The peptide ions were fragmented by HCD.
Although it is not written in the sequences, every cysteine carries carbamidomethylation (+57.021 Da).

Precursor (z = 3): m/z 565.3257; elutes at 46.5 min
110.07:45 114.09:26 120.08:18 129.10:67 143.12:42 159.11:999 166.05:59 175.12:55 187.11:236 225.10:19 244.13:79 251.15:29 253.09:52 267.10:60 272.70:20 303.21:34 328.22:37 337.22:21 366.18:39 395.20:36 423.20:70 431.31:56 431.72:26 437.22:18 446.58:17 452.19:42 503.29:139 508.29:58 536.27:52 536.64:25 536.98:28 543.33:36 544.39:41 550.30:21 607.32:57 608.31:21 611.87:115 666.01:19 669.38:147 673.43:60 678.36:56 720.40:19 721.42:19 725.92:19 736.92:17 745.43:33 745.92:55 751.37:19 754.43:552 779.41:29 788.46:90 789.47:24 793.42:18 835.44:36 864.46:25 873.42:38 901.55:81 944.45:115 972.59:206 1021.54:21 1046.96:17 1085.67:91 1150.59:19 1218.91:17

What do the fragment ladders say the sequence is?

For the precursor at m/z 565.3257 in charge state 3+, the neutral mass is 1692.955 Da.

y series, reading in from the C-terminus, initial value water plus a proton (19.018):
y1 175.12: +156.10 = R
y2 303.21: +128.09 = K
y3 431.31: +128.10 = K
y4 544.39: +113.08 = L/I
y5 673.43: +129.04 = E
y6 788.46: +115.03 = D
y7 901.55: +113.09 = L/I
y8 972.59: +71.04 = A
y9 1085.67: +113.08 = L/I
Subtract the last y ion from the whole peptide (MH+): 608.29 = residues left unassigned

b ladder from the N-terminus, baseline proton = 1.007:
b2 187.11: +186.10 = possibly S + V (order not shown)
b3 244.13: +57.02 = G
b 793.42: +549.29 = residues left unassigned
b 1021.54: +228.12 = possibly D + L/I, or E + V (order not shown)
b 1150.59: +129.05 = E

From b 244.13, y 1085.67 and the neutral mass: 365.17 = residues left unassigned

That gives {186.10}G{365.17}LALDELKKR; these steps do not settle the rest. I and L are not distinguished.

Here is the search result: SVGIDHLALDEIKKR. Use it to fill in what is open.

SV accounts for the 186.10 gap (calc. 186.100).
IDH accounts for the 365.17 gap (calc. 365.170).
Its calculated mass is 1692.952 Da, and the precursor gives 1692.955.

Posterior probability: 99%
Fragment assignments: 159.11 a2; 754.43 y13 2+; 187.11 b2; 972.59 y8; 669.38 y11 2+; 503.29 y13 3+; 611.87 y10 2+; 1085.67 y9; 788.46 y6; 901.55 y7; 244.13 b3; 423.20 GIDH internal; 673.43 y5; 431.31 y3; 745.92 y13-NH3 2+; 175.12 y1; 253.09 DH internal; 110.07 imm H; 544.39 y4; 366.18 IDH internal; 328.22 y5-H2O 2+; 543.33 y9 2+; 303.21 y2; 745.43 y13-H2O 2+; 251.15 HL internal; 337.22 y5 2+; 1021.54 b10; 272.70 y4 2+; 1150.59 b11; 725.92 y12 2+; 225.10 DH-CO internal; 437.22 DHLA internal; 793.42 b8